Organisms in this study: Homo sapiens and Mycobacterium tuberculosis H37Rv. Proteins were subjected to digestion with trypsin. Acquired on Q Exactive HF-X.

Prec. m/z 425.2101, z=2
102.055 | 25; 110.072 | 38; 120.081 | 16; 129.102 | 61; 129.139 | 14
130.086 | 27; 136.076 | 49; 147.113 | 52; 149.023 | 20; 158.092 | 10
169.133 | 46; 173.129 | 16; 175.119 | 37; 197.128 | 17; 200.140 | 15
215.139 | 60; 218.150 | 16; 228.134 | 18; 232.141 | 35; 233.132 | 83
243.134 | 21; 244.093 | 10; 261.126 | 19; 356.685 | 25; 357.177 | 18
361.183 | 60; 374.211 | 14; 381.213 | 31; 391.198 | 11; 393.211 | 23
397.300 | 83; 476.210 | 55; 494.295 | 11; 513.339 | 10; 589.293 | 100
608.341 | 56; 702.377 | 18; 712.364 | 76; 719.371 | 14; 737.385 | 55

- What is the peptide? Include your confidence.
  * M(+15.99)LLDEGR [secure, 99%]

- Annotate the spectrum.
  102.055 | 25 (imm. E); 110.072 | 38 (unknown); 120.081 | 16 (unknown); 129.102 | 61 (unknown); 129.139 | 14 (unknown)
130.086 | 27 (unknown); 136.076 | 49 (unknown); 147.113 | 52 (unknown); 149.023 | 20 (unknown); 158.092 | 10 (y(1)-NH3)
169.133 | 46 (unknown); 173.129 | 16 (unknown); 175.119 | 37 (y(1)); 197.128 | 17 (b(2)-CH4SO); 200.140 | 15 (unknown)
215.139 | 60 (unknown); 218.150 | 16 (unknown); 228.134 | 18 (unknown); 232.141 | 35 (y(2)); 233.132 | 83 (a(2))
243.134 | 21 (unknown); 244.093 | 10 (unknown); 261.126 | 19 (b(2)); 356.685 | 25 (unknown); 357.177 | 18 (unknown)
361.183 | 60 (y(3)); 374.211 | 14 (b(3)); 381.213 | 31 (unknown); 391.198 | 11 (unknown); 393.211 | 23 (precursor-CH4SO²⁺)
397.300 | 83 (unknown); 476.210 | 55 (y(4)); 494.295 | 11 (unknown); 513.339 | 10 (unknown); 589.293 | 100 (y(5))
608.341 | 56 (unknown); 702.377 | 18 (y(6)); 712.364 | 76 (unknown); 719.371 | 14 (unknown); 737.385 | 55 (unknown)

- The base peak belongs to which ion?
  You are looking at y(5) at m/z 589.293, which corresponds to the last 5 residues (LDEGR), charge 1+.

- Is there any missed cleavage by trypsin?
  No site was missed.